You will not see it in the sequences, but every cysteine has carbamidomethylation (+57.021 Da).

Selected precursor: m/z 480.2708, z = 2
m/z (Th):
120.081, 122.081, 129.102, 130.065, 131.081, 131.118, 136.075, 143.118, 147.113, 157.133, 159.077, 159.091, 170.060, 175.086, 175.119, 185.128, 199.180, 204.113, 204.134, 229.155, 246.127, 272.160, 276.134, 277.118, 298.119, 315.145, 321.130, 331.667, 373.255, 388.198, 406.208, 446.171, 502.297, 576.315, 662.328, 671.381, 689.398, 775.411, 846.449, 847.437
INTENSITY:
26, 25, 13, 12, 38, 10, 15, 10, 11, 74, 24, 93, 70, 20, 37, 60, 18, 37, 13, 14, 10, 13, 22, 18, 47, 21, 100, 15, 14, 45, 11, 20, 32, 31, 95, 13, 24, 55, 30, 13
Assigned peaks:
662.328 y5
157.133 a2
185.128 b2
775.411 y6
175.119 y1
502.297 y4
846.449 y7
331.667 y5++
373.255 y3
Assignment: LAICEVVR
Conf.: 0.99
Lower-ranked matches: nothing close
Mods: only the fixed ones | Calculated monoisotopic mass: 958.5270 Da | Mass error: +0.1 ppm | Intensity explained: 33% | Protein match: C4b-binding protein alpha chain-like isoform X1 (LOC106612146, A0ABM3FA09) | Residues: 141-148 | Residues the ladder does not order: none

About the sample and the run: Organism(s): Salmo salar. The sample: material: blood serum. The digest was prepared with trypsin. Data were collected with HCD fragmentation on Q Exactive.